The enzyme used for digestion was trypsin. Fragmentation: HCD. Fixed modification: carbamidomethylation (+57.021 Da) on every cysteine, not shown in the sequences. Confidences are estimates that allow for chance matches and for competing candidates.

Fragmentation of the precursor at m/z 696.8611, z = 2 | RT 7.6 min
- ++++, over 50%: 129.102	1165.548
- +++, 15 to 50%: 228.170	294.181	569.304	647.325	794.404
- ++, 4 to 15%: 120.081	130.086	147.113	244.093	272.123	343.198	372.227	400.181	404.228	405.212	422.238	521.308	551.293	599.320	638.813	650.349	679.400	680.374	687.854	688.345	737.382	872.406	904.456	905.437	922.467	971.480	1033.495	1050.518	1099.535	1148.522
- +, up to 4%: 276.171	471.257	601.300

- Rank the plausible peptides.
  VKDQQGSEVQFK
Estimated probability: 0.99

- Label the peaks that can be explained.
  F immonium 120.081, y1-H2O 129.102, y1-NH3 130.086, y1 147.113, b2 228.170, DQ internal 244.093, y2-H2O 276.171, y2 294.181, b3 343.198, y3-H2O 404.228, y3-NH3 405.212, y3 422.238, b4 471.257, y4 521.308, b5 599.320, y11-NH3++ 638.813, y11++ 647.325, y5 650.349, precursor-H2O++ 687.854, precursor-NH3++ 688.345, y6 737.382, y7 794.404, b8 872.406, y8-H2O 904.456, y8-NH3 905.437, y8 922.467, b9 971.480, y9-NH3 1033.495, y9 1050.518, b10 1099.535, y10-NH3 1148.522, y10 1165.548

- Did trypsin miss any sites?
  1 (after K2).

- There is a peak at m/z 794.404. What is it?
  The m/z 794.404 peak is y7, meaning the last 7 residues (GSEVQFK), charge 1+.

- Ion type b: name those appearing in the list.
  b2, b3, b4, b5, b8, b9 and b10.